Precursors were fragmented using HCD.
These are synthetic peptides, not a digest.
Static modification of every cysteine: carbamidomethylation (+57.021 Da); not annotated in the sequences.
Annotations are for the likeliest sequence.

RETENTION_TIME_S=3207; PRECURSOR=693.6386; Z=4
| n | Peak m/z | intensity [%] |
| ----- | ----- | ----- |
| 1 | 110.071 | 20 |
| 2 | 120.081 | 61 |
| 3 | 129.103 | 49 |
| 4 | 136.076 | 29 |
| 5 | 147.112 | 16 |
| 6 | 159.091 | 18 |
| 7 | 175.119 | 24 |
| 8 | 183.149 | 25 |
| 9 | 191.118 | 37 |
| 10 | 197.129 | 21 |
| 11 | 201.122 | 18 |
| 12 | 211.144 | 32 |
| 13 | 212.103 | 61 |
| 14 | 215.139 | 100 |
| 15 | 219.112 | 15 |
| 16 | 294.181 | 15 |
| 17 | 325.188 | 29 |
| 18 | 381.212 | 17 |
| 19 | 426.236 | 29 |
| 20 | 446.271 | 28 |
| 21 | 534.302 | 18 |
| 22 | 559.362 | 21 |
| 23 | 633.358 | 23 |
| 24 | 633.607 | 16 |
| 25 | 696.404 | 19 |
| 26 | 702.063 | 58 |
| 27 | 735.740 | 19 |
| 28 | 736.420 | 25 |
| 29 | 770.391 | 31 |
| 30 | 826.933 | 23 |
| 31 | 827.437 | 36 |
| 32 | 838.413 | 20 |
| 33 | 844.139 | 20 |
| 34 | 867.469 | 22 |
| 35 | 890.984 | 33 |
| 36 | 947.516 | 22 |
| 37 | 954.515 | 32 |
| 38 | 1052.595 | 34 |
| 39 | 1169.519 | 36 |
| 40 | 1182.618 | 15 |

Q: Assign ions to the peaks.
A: [(175.119, "y1 +R"), (446.271, "y4 +SAI"), (559.362, "y5 +L"), (696.404, "y6 +H"), (867.469, "y8 +GN"), (954.515, "y9 +S"), (534.302, "y10 2+ +L"), (1182.618, "y11 +D"), (770.391, "y14 2+ +DEL"), (826.933, "y15 2+ +L"), (890.984, "y16 2+ +K"), (947.516, "y17 2+ +I"), (1052.595, "y19 2+ +PL"), (702.063, "y19 3+"), (735.740, "y20 3+ +T"), (215.139, "a2"), (183.149, "int(IP-CO)"), (201.122, "int(LS)"), (211.144, "int(IP)"), (212.103, "int(PN)"), (325.188, "int(IPN)"), (426.236, "int(PNLT)"), (110.071, "H immonium"), (827.437, "y15 2+ M+1")]

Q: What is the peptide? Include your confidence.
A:
1. EIPNLTPLIKLDELDLSGNHLSAIR: 0.99